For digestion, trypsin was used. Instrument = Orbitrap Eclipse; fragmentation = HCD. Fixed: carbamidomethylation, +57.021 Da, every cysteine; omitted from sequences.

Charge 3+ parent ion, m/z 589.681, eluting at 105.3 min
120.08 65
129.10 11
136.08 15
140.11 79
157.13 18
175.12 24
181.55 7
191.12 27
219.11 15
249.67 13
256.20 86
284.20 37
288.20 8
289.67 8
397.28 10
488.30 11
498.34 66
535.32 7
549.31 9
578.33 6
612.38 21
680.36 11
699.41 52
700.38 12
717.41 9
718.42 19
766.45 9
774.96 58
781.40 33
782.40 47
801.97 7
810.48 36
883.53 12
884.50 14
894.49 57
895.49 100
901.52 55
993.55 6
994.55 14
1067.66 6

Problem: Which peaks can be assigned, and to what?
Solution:
175.12,y_1 +R
288.20,y_2 +I
498.34,y_4 +PI
249.67,y_4++
612.38,y_5 +N
699.41,y_6 +S
883.53,y_7 +K[Propionyl]
1067.66,y_8 +K[Propionyl]
718.42,y_11++ +RPD
774.96,y_12++ +I
810.48,y_13++ +A
219.11,b_2 +FA
488.30,b_4 +IR
700.38,b_6 +PD
884.50,b_7 +K[Propionyl]
578.33,b_9++ +K[Propionyl]S
766.45,y_12-NH3++
801.97,y_13-NH3++
191.12,a_2
782.40,int. PDK[Propionyl]K[Propionyl]SN
120.08,F immonium

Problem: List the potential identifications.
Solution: FAIRPDK[Propionyl]K[Propionyl]SNPIIR
Match confidence: good, 90%

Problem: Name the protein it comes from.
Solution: NADH-cytochrome b5 reductase 3 (CYB5R3, P00387, Homo sapiens), residues 157 to 170.